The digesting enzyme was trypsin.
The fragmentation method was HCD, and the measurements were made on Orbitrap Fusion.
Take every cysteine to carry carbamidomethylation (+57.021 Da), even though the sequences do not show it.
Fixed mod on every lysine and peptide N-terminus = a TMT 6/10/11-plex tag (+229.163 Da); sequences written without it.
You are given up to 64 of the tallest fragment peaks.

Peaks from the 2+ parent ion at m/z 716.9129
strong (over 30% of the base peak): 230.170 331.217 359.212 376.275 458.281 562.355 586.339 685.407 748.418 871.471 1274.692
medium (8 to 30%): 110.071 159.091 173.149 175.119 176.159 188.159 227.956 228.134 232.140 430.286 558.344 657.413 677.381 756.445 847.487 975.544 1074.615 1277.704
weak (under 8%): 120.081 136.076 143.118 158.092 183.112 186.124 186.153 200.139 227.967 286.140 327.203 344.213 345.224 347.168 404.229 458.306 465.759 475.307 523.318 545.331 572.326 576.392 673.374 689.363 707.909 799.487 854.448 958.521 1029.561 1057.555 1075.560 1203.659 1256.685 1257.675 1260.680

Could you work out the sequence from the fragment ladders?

The precursor is at m/z 716.9129, its charge is 2+, and its neutral mass is 1431.811 Da.

y fragments, read from the C-terminus, starting with one water and one proton (19.018):
y1 376.275: +357.257 = K(+229.16)
y2 562.355: +186.080 = W
y3 677.381: +115.026 = D
y4 748.418: +71.037 = A
y5 847.487: +99.069 = V
y6 975.544: +128.057 = Q
y7 1074.615: +99.071 = V
Last y ion to whole peptide (MH+): 358.20 = E with the terminal +229.16

b series, N-terminal end first, starting from the mass of a proton (1.007):
b1 359.212: +358.205 = E with the terminal +229.16
b2 458.281: +99.069 = V
b3 586.339: +128.058 = Q
b4 685.407: +99.068 = V
b5 756.445: +71.038 = A
b6 871.471: +115.026 = D
b7 1057.555: +186.084 = W
Between the last b ion and the whole peptide (MH+ - H2O): 357.25 = K(+229.16)

The matching peptide is EVQVADWK; 1431.813 Da is its calculated mass.

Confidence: 99%
Annotated peaks:
  230.170 intact tag
  562.355 y2
  359.212 b1
  586.339 b3
  871.471 b6
  376.275 y1
  458.281 b2
  331.217 a1
  685.407 b4
  748.418 y4
  847.487 y5
  430.286 a2
  677.381 y3
  756.445 b5
  1074.615 y7
  975.544 y6
  159.091 immonium W
  558.344 a3
  228.134 VQ internal
  657.413 a4
  958.521 y6-NH3
  1057.555 b7
  1029.561 a7
  200.139 VQ-CO internal
  707.909 precursor-H2O++
  854.448 b6-NH3
  286.140 VAD internal
  327.203 VQV internal
  545.331 y2-NH3